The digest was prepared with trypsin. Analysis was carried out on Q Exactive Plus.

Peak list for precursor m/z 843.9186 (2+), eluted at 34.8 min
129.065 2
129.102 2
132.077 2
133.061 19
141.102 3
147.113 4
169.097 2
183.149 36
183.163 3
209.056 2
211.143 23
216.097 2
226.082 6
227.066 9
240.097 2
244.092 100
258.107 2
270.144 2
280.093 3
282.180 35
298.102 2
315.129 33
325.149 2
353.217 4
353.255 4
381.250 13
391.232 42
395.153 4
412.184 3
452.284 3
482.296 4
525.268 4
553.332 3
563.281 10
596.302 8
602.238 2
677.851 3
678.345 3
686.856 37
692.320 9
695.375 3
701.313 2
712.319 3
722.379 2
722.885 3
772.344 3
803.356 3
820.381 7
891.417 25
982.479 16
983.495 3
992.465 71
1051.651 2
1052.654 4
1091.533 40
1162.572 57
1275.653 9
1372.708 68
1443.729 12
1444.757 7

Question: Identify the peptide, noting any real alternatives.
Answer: DQAPIAVTAQEGDPFK - almost certain

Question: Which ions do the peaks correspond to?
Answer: 147.113: y1 | 391.232: y3 | 563.281: y5 | 692.320: y6 | 820.381: y7 | 891.417: y8 | 992.465: y9 | 1091.533: y10 | 1162.572: y11 | 1275.653: y12 | 1372.708: y13 | 686.856: y13++ | 722.379: y14++ | 244.092: b2 | 315.129: b3 | 412.184: b4 | 525.268: b5 | 596.302: b6 | 695.375: b7 | 129.102: y1-H2O | 803.356: y7-NH3 | 677.851: y13-H2O++ | 226.082: b2-H2O | 227.066: b2-NH3 | 298.102: b3-NH3 | 395.153: b4-NH3 | 678.345: b7-NH3 | 216.097: a2 | 141.102: internal AP-CO | 169.097: internal AP | 183.149: internal PI-CO | 211.143: internal PI | 240.097: internal QE-H2O | 258.107: internal QE | 282.180: internal API | 353.217: internal APIA | 381.250: internal PIAV | 482.296: internal PIAVT | 553.332: internal PIAVTA | 722.885: y14++ 13C